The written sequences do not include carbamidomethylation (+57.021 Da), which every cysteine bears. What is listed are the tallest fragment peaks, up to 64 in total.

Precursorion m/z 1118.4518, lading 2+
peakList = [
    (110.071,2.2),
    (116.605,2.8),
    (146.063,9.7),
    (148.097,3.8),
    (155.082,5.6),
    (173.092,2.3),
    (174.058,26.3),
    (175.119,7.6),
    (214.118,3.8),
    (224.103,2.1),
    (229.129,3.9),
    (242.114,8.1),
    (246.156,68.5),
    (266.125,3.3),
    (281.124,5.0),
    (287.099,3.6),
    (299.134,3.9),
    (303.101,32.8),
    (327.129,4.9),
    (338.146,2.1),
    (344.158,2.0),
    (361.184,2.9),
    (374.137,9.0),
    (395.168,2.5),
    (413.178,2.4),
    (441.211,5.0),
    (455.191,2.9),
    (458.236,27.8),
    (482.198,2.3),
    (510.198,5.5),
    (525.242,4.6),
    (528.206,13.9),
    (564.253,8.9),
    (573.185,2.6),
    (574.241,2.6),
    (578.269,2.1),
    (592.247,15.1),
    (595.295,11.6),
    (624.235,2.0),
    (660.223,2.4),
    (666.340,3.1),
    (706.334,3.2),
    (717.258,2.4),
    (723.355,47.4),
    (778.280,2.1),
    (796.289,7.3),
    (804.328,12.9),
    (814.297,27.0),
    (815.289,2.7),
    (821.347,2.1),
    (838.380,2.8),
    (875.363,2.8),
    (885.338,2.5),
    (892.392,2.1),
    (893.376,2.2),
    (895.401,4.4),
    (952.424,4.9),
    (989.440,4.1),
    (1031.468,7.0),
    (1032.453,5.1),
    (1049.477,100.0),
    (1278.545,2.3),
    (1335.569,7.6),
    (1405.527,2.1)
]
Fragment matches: imm(H) (110.071); a1 (146.063); internal PG (155.082); b1 (174.058); y1 (175.119); internal PGS-H2O (224.103); y2-NH3 (229.129); internal PGS (242.114); y2 (246.156); internal GAH (266.125); internal GGGD (287.099); internal PGSG (299.134); b2 (303.101); internal GGDP (327.129); y3-NH3 (344.158); y3 (361.184); b3 (374.137); internal PGSGGG (413.178); y4-NH3 (441.211); internal PGGDGA (455.191); y4 (458.236); b5-H2O (510.198); y12-NH3²⁺ (574.241); y5-NH3 (578.269); y5 (595.295); y7 (723.355); y8-NH3 (821.347); y8 (838.380); y9 (895.401); y10 (952.424); y11-H2O (1031.468); y11-NH3 (1032.453); y11 (1049.477); y14 (1278.545); y15 (1335.569)
Candidate: (+42.01)-MEAPGSGGGDGGGDPGGDGAHPDAR
How sure: almost certain
Chemical formula: C87H130N30O38S
Error: +0.3 ppm
Cleavages seen: 15 of 24
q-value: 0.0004
Observed mass: 2234.889 Da
Order not shown by the fragments: P4-D10, G12-D14, G19-A20

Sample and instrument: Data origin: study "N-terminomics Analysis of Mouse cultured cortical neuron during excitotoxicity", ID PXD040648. Sample species: Mus musculus. RIPA lysates, acetone precipitation, reduction/alkylation, light/heavy formaldehyde dimethylation, 1:1 mixing, trypsin digestion, polyglycerol-aldehyde negative selection of N-terminal peptides (TAILS), SDB-RPS desalting, fractionation, LC-MS/MS on LTQ-Orbitrap. Sample conditions: strain: C57BL/6; material: primary cortical neurons (embryonic, 7 days in vitro); medium: neurobasal medium with B27; extract: N-terminal peptide enrichment (TAILS); fraction: fraction 1. The digest was prepared with trypsin. The measurements used LTQ Orbitrap as the mass spectrometer and HCD for fragmentation.